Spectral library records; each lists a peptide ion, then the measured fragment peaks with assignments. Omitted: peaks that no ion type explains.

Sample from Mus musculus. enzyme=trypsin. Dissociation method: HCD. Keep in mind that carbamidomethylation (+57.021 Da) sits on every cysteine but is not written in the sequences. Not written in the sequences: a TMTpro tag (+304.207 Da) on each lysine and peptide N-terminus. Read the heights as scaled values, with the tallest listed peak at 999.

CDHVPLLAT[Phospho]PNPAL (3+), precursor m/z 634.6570
110.072|227 <H immonium>; 141.103|267 <internal PA-CO>
169.098|337 <internal PA>; 183.150|146 <internal PL-CO>
211.145|217 <internal PL>; 212.103|194 <internal PN>
300.193|418 <y3>; 305.215|101 <intact tag>
324.229|155 <internal PLL>; 359.170|787 <b3++>
408.704|584 <b4++>; 457.231|128 <b5++>
513.772|540 <b6++>; 570.315|306 <b7++>
580.273|367 <b2>; 605.833|175 <b8++>
647.352|582 <b9-H3PO4++>; 689.337|108 <a3>
717.332|746 <b3>; 752.900|287 <b11-H3PO4++>
788.405|245 <a4>; 816.401|999 <b4>
1026.538|148 <b6>; 1139.621|99 <b7>
Estimated probability: 0.99